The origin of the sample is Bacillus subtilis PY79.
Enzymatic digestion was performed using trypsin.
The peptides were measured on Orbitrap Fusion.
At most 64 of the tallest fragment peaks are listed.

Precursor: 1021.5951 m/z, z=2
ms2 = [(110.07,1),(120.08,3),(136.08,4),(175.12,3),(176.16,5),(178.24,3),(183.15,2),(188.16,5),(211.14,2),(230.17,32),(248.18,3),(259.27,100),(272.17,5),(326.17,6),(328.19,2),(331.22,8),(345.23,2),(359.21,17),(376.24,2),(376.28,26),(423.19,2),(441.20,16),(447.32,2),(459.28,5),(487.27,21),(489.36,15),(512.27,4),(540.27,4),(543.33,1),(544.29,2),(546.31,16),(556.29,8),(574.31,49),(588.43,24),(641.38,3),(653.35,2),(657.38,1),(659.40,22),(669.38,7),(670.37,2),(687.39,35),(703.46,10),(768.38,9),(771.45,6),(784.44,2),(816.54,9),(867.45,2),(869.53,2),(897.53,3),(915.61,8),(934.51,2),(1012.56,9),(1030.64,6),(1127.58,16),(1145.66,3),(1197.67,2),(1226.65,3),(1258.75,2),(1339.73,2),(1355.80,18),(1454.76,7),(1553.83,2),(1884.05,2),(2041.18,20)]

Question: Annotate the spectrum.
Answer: [(376.28, "y1"), (489.36, "y2"), (588.43, "y3"), (703.46, "y4"), (816.54, "y5"), (915.61, "y6"), (1030.64, "y7"), (1145.66, "y8"), (1258.75, "y9"), (1355.80, "y10"), (359.21, "b1"), (487.27, "b2"), (574.31, "b3"), (687.39, "b4"), (784.44, "b5"), (897.53, "b6"), (1012.56, "b7"), (1127.58, "b8"), (1226.65, "b9"), (1339.73, "b10"), (1454.76, "b11"), (1553.83, "b12"), (556.29, "b3-H2O"), (669.38, "b4-H2O"), (670.37, "b4-NH3"), (331.22, "a1"), (459.28, "a2"), (546.31, "a3"), (659.40, "a4"), (869.53, "a6"), (183.15, "int LP-CO"), (211.14, "int LP"), (326.17, "int PLD"), (328.19, "int DVL"), (441.20, "int PLDD"), (540.27, "int PLDDV"), (653.35, "int PLDDVL"), (230.17, "cleaved tag")]

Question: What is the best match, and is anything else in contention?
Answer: {"(tmt)-EQSLPLDDVLDVLK(tmt)": "99%"}

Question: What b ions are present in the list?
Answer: b1, b2, b3, b4, b5, b6, b7, b8, b9, b10, b11 and b12.

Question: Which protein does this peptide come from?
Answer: Histidine biosynthesis bifunctional protein HisIE (hisI, O34912), residues 188 to 201.

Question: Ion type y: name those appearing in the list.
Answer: y1, y2, y3, y4, y5, y6, y7, y8, y9 and y10.

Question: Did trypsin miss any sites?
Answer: Missed sites: 0.